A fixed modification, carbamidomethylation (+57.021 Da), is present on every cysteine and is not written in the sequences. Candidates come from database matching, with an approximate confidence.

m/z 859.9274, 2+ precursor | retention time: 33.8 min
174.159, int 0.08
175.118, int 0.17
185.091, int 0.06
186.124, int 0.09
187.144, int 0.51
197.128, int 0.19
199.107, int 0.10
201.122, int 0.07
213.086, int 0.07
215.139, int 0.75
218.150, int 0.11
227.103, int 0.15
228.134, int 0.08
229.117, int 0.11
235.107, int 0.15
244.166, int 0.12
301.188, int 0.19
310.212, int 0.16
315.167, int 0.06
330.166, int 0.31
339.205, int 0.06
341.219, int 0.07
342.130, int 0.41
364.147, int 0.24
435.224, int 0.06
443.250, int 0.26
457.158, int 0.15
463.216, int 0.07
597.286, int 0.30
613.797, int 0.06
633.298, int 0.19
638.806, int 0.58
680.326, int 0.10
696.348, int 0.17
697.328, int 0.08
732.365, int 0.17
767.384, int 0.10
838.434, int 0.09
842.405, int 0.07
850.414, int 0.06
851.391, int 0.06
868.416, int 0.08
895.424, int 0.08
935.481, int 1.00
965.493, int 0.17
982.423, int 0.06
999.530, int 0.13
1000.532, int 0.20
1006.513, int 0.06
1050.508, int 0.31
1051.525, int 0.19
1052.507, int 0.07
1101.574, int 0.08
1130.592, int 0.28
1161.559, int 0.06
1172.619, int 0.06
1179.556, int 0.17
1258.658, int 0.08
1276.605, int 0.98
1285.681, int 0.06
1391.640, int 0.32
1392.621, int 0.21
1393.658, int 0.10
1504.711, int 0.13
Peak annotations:
y(2)+ 218.150
y(5)+ 597.286
y(6)+ 696.348
y(7)+ 767.384
y(8)+ 838.434
y(9)+ 935.481
y(10)+ 1050.508
y(11)+ 1179.556
y(12)+ 1276.605
y(12)++ 638.806
y(13)+ 1391.640
y(14)+ 1504.711
b(2)+ 215.139
b(4)+ 443.250
y(2)-NH3+ 201.122
b(2)-H2O+ 197.128
b(3)-H2O+ 310.212
a(2)+ 187.144
internal DP-CO 185.091
internal PE-CO 199.107
internal DP 213.086
internal PE 227.103
internal ID 229.117
internal YA 235.107
internal TID 330.166
internal PAAV 339.205
internal DPE 342.130
internal EYA 364.147
internal DPED 457.158
Interpretation: ITIDPEDPAAVSEYAK
Estimated confidence: very strong, 99%
Could also be: none
PTMs: none
Elemental formula: C76H119N17O28
Precursor mass error: -0.5 ppm
Intensity explained: 68%
Bond coverage: 11 of 15
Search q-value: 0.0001
Residues the ladder does not order: I1-T2, S12-Y14, A15-K16

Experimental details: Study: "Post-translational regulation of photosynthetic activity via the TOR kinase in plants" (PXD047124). Derived from Nicotiana benthamiana. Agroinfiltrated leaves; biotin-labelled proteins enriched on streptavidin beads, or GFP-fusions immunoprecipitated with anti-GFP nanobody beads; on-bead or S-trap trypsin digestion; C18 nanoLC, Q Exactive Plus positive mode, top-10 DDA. Recorded for this sample: material: leaf; treatment: biotin labelling; time: 2 h; extract: streptavidin enrichment of biotinylated proteins. Enzymatic digestion was performed using trypsin. Precursor fragmentation: HCD.